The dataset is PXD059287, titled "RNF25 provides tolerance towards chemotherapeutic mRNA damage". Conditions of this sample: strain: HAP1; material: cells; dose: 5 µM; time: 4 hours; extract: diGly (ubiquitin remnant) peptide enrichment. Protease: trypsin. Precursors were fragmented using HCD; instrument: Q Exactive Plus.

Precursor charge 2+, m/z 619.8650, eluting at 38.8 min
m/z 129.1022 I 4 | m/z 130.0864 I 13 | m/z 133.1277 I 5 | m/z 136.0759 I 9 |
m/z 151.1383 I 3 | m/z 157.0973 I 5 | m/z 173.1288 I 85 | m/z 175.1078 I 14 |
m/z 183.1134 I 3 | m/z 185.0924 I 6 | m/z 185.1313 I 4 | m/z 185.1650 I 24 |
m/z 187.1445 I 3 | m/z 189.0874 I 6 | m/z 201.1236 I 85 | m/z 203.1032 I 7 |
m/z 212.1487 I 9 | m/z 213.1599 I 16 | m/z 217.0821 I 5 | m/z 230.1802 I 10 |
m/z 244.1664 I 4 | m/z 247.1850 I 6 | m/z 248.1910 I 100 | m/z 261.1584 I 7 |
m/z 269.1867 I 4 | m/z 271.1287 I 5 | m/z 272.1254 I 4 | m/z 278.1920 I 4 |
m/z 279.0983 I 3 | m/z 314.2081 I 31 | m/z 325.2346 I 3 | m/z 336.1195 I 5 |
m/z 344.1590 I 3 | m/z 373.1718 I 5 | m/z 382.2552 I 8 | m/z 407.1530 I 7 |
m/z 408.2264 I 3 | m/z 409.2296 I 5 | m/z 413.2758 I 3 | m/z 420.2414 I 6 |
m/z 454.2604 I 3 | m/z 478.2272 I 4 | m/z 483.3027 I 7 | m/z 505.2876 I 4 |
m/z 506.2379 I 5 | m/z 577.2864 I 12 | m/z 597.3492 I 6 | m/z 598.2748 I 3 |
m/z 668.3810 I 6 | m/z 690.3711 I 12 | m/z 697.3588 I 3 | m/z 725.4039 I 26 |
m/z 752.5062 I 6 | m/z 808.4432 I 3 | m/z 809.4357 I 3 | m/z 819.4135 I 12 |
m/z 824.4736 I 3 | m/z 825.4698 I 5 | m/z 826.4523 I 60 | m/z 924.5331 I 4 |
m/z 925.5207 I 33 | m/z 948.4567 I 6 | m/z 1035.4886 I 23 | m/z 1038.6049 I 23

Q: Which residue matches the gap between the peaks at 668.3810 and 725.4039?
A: The match is glycine (G): gap 57.0229, residue mass 57.0215.

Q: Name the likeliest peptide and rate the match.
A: TVIVTGANTGIGK(+8.01)
Conf.: 99%

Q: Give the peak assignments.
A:
- 173.13: a2
- 201.12: b2
- 826.45: y9
- 925.52: y10
- 314.21: b3
- 725.40: y8
- 185.17: internal VI-CO
- 1038.60: y11
- 213.16: internal VI
- 212.15: y2
- 382.26: y4
- 483.30: y5
- 597.35: y6
- 668.38: y7
- 808.44: y9-H2O
- 413.28: b4
- 325.23: y3
- 344.16: internal TGAN
- 183.11: b2-H2O
- 454.26: y10-H2O++

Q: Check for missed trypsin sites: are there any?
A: Zero.

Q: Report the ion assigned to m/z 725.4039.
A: That peak, m/z 725.4039, is y8: the last 8 residues (GANTGIGK), charge 1+.

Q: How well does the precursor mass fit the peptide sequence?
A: +2.7 ppm, based on a calculated m/z of 619.8634.